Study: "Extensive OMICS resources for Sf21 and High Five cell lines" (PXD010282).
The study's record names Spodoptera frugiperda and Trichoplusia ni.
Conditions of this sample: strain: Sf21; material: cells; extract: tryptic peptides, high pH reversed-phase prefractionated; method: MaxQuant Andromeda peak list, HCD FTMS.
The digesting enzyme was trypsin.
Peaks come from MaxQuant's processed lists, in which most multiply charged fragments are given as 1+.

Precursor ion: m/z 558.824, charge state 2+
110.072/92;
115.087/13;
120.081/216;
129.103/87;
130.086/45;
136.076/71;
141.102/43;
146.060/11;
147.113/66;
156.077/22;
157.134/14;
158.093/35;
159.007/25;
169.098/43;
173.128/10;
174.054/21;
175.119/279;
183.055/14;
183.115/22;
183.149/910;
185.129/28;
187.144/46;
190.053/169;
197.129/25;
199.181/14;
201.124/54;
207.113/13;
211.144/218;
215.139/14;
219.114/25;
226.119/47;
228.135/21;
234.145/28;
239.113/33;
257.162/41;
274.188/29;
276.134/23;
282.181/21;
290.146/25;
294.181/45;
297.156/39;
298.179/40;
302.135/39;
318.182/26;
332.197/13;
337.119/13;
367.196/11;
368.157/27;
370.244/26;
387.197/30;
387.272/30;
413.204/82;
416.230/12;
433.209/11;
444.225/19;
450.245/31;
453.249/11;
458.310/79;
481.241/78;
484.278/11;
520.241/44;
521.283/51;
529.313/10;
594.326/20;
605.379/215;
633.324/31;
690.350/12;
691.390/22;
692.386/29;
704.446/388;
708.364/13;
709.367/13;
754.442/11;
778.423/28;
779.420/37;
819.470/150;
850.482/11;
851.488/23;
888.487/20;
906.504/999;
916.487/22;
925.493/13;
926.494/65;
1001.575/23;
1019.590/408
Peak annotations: 175.12 -> y1 | 274.19 -> y2 | 387.27 -> y3 | 458.31 -> y4 | 605.38 -> y5 | 704.45 -> y6 | 819.47 -> y7 | 906.50 -> y8 | 1019.59 -> y9 | 211.14 -> b2 | 298.18 -> b3 | 413.20 -> b4 | 158.09 -> y1-NH3 | 257.16 -> y2-NH3 | 370.24 -> y3-NH3 | 888.49 -> y8-H2O | 1001.58 -> y9-H2O | 183.15 -> a2 | 157.13 -> AL-CO internal | 173.13 -> LS-CO internal | 183.12 -> LS-H2O internal | 185.13 -> AL internal | 201.12 -> LS internal | 219.11 -> FA internal | 302.14 -> SDV internal | 318.18 -> VFA internal | 332.20 -> FAL internal | 433.21 -> DVFA internal | 120.08 -> immonium F
Likeliest peptide: PLSDVFALVR [99%]
Modifications: none
Molecular formula: C52H85N13O14
Monoisotopic mass: 1115.6339 Da
Backbone bonds with an ion: 9 of 9
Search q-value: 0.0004
Measured neutral mass: 1115.633 Da
Residues whose order the peaks leave open: none